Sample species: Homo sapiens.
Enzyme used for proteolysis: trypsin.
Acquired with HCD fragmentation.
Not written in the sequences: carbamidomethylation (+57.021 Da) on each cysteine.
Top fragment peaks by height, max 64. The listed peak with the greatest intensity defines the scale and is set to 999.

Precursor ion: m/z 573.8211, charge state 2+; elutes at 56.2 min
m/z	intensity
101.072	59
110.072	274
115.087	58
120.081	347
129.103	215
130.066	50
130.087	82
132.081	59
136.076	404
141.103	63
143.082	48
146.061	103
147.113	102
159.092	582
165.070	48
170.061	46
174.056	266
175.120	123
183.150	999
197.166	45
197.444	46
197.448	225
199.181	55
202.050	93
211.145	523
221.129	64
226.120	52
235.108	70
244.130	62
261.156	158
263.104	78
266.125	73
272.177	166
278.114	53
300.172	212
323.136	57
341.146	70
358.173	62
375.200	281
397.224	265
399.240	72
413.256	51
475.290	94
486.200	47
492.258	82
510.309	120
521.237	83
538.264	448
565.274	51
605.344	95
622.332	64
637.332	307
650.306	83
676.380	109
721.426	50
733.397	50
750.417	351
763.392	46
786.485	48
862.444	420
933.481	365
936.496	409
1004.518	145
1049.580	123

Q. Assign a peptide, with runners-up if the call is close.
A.
1. PLWLVYNNK (99%)

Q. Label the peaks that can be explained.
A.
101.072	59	n/a
110.072	274	n/a
115.087	58	n/a
120.081	347	n/a
129.103	215	y1-H2O
130.066	50	n/a
130.087	82	y1-NH3
132.081	59	n/a
136.076	404	Imm-Y
141.103	63	n/a
143.082	48	n/a
146.061	103	n/a
147.113	102	y1
159.092	582	Imm-W
165.070	48	n/a
170.061	46	n/a
174.056	266	n/a
175.120	123	n/a
183.150	999	a2
197.166	45	n/a
197.444	46	n/a
197.448	225	n/a
199.181	55	n/a
202.050	93	n/a
211.145	523	b2
221.129	64	n/a
226.120	52	n/a
235.108	70	n/a
244.130	62	y2-NH3
261.156	158	y2
263.104	78	n/a
266.125	73	n/a
272.177	166	internal-LW-CO
278.114	53	internal-YN
300.172	212	internal-LW
323.136	57	n/a
341.146	70	n/a
358.173	62	y3-NH3
375.200	281	y3
397.224	265	b3
399.240	72	internal-WLV
413.256	51	internal-LWL
475.290	94	n/a
486.200	47	n/a
492.258	82	n/a
510.309	120	b4
521.237	83	y4-NH3
538.264	448	y4
565.274	51	n/a
605.344	95	n/a
622.332	64	n/a
637.332	307	y5
650.306	83	n/a
676.380	109	n/a
721.426	50	n/a
733.397	50	y6-NH3
750.417	351	y6
763.392	46	n/a
786.485	48	n/a
862.444	420	n/a
933.481	365	n/a
936.496	409	y7
1004.518	145	n/a
1049.580	123	y8

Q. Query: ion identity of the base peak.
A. At m/z 183.150: a2, corresponding to the first 2 residues (PL), charge 1+, minus CO.

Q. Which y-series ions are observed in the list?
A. y1, y2, y3, y4, y5, y6, y7 and y8.

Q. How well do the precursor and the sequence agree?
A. The calculated m/z comes out at 573.8189, for an error of +3.8 ppm.

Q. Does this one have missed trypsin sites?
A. No.